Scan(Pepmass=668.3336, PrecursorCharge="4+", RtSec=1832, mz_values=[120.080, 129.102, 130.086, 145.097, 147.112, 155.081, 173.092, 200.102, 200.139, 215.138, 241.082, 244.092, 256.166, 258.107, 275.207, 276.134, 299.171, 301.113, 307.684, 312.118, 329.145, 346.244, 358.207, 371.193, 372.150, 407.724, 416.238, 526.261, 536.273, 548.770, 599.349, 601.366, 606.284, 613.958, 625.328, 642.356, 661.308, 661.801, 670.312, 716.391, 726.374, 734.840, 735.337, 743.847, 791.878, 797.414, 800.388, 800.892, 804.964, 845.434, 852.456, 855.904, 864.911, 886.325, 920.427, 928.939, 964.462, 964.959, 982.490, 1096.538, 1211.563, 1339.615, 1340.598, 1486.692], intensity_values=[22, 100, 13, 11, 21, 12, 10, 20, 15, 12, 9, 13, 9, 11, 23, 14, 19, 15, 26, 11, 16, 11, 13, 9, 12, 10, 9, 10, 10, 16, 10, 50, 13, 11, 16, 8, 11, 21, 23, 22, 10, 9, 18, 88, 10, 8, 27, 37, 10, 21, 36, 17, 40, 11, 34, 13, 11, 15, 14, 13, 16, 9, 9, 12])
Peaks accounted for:
mz,ion
147.112,y1
275.207,y2
346.244,y3
601.366,y6
716.391,y7
845.434,y8
982.490,y9
1096.538,y10
548.770,y10^2
1211.563,y11
606.284,y11^2
1339.615,y12
670.312,y12^2
1486.692,y13
743.847,y13^2
800.388,y14^2
864.911,y15^2
928.939,y16^2
964.462,y17^2
642.356,b5
407.724,b7^2
536.273,b9^2
129.102,y1-H2O
130.086,y1-NH3
661.308,y12-H2O^2
661.801,y12-NH3^2
734.840,y13-H2O^2
735.337,y13-NH3^2
791.878,y14-NH3^2
855.904,y15-H2O^2
920.427,y16-NH3^2
526.261,b4-NH3
625.328,b5-NH3
726.374,b6-NH3
797.414,b7-NH3
145.097,int TA-CO
155.081,int GP
173.092,int TA
200.102,int AQ
200.139,int AK
244.092,int DQ
258.107,int QE
276.134,int FQ
329.145,int AQE
371.193,int QEI
120.080,imm(F)
800.892,y14^2 iso1
964.959,y17^2 iso1
Call: (carb)-KKDQVTAQEIFQDNHEDGPTAKK (99%)
Chemical formula: C113H180N34O41; Precursor error: +0.3 ppm; Bonds covered: 16 of 22; Protein: X-ray repair cross-complementing protein 5 (XRCC5, P13010); Measured neutral mass: 2669.305 Da; Order not shown by the fragments: K1-V5, G18-T20

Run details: Origin (species): Homo sapiens. The sample: clinical group: histologically normal; time: fetal; material: testis; extract: basic reversed-phase peptide fractionation; method: basic reversed-phase fractionation, LTQ Orbitrap Elite; fraction: 12. Enzyme: trypsin. The experiment used HCD for fragmentation.